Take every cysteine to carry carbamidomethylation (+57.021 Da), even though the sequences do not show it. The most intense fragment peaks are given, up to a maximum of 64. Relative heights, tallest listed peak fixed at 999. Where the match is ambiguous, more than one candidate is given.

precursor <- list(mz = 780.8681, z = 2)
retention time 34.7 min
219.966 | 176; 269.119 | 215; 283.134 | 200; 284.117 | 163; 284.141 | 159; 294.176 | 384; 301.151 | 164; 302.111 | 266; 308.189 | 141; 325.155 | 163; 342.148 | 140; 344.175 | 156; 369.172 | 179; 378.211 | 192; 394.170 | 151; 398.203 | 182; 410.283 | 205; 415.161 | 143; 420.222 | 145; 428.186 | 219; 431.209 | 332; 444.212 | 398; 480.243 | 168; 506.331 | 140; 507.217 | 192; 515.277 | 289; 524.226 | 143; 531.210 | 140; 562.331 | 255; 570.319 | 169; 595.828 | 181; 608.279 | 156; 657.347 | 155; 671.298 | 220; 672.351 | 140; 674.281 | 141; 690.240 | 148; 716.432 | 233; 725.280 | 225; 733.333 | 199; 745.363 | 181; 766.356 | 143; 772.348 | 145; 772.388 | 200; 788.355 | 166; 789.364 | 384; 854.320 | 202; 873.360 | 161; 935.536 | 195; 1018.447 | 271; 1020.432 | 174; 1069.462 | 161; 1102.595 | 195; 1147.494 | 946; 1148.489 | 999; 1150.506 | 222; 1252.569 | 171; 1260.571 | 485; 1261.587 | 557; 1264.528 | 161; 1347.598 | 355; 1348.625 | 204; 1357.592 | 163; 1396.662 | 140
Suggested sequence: VNSLETEEW(diox)FFK
Estimated confidence: probable, 85%
Modified residues: dioxidation on W9
Precursor mass error: +4.6 ppm
Intensity explained: 29%
Bond coverage: 6 of 11
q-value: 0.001
Taxon: Mus musculus
Measured neutral mass: 1559.722 Da
Annotated peaks:
283.134: b3-H2O
284.117: b3-NH3
294.176: y2
301.151: b3
772.348: parent-NH3^2
788.355: y5
1018.447: y7
1147.494: y8
1148.489: y8 iso1
1260.571: y9
1347.598: y10

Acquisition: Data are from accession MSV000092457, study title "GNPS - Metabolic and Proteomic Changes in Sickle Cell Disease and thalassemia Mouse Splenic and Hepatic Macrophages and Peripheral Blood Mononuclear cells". The biological material was derived from Mus musculus. Recorded for this sample: material: spleen macrophages; health: beta-thalassemia; genotype: Hbbth3/+ (heterozygous beta1/beta2 globin deletion). Peptides were generated by digestion with trypsin. Which instrument? timsTOF Pro 2.